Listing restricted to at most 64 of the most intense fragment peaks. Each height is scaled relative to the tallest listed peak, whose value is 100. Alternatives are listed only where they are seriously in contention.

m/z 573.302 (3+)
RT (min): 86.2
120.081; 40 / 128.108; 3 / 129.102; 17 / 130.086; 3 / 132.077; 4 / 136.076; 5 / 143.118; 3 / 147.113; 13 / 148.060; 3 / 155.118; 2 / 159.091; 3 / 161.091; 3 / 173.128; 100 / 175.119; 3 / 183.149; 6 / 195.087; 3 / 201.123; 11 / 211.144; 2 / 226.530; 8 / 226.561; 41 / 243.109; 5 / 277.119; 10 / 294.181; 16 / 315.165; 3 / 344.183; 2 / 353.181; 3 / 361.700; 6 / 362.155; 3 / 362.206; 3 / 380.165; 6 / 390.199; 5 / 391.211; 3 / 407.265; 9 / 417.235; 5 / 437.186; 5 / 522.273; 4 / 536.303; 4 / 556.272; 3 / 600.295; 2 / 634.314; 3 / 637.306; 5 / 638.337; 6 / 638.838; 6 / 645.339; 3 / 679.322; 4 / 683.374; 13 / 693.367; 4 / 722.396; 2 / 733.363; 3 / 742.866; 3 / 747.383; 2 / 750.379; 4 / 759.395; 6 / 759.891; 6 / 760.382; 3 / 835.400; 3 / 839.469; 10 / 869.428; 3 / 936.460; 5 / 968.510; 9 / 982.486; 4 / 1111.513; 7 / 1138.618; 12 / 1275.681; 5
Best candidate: SLNQHGIEGVFEIFK 99%
Modified residues: none
Calculated mass: 1716.8835 Da
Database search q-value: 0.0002
Precursor neutral mass: 1716.884 Da
What each peak is: imm(F) 120.081; y1-H2O 129.102; y1-NH3 130.086; y1 147.113; a2 173.128; internal HG 195.087; b2 201.123; internal NQ 243.109; internal FE 277.119; y2 294.181; b3 315.165; internal NQH 380.165; internal FEI 390.199; y3 407.265; internal NQHG 437.186; y4 536.303; b6 637.306; y11(2+) 638.337; y11(2+) iso1 638.838; y5 683.374; y12-H2O(2+) 693.367; a7 722.396; b7-NH3 733.363; b7 750.379; y13(2+) 759.395; y13(2+) iso1 759.891; y7 839.469; b9 936.460; y8 968.510; y10 1138.618; y11 1275.681

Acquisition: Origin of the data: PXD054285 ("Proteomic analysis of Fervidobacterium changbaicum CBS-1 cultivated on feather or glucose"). Sample organism: Fervidobacterium changbaicum. The sample: strain: CBS-1; genome: CP026721. Protease used: trypsin. Spectra from Orbitrap Exploris 480.